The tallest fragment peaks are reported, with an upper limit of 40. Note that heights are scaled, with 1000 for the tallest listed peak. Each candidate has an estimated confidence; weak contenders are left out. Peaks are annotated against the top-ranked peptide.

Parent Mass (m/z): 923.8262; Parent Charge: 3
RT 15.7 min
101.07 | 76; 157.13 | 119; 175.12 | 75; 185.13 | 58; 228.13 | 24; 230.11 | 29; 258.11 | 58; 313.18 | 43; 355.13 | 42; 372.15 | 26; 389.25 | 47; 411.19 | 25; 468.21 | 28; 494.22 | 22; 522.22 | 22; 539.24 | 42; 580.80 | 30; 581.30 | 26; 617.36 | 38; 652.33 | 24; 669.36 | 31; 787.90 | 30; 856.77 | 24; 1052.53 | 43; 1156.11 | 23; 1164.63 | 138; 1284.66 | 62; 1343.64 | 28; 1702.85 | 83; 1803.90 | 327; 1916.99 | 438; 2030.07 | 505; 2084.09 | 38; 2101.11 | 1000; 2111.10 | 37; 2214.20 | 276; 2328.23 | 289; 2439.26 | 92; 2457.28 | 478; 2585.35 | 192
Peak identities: 175.12 [y1 +R], 389.25 [y3 +TL], 617.36 [y5 +VE], 580.80 [y9(2+)], 787.90 [y13(2+)], 1702.85 [y14 +Q], 1803.90 [y15 +T], 1916.99 [y16 +L], 2030.07 [y17 +L], 2101.11 [y18 +A], 2214.20 [y19 +L], 2328.23 [y20 +N], 1164.63 [y20(2+)], 2457.28 [y21 +E], 2585.35 [y22 +Q], 185.13 [b2 +AL], 313.18 [b3 +Q], 669.36 [b6 +ENL], 1343.64 [y11-NH3], 2084.09 [y18-NH3], 1156.11 [y20-NH3(2+)], 2439.26 [y21-H2O], 1284.66 [y22-NH3(2+)], 539.24 [b5-NH3], 652.33 [b6-NH3], 157.13 [a2], 228.13 [internal-NL], 230.11 [internal-TQ], 258.11 [internal-QE], 372.15 [internal-QEN], 101.07 [imm Q]
Call: ALQENLALLTQTLAEREEEVETLR
Posterior probability: 99%
Formula: C118H201N33O43
Calculated monoisotopic mass: 2768.4556 Da
Error: +0.4 ppm
Intensity explained: 95%
Precursor neutral mass: 2768.457 Da
Order not fixed by the main ion series: A1-L2, T12-E15, R16-E19, V20-E21, T22-L23

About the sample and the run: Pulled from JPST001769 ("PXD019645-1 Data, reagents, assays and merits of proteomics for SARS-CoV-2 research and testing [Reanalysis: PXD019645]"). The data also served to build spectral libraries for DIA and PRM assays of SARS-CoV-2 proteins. The proteins had been digested by trypsin. Spectra from Orbitrap Fusion Lumos.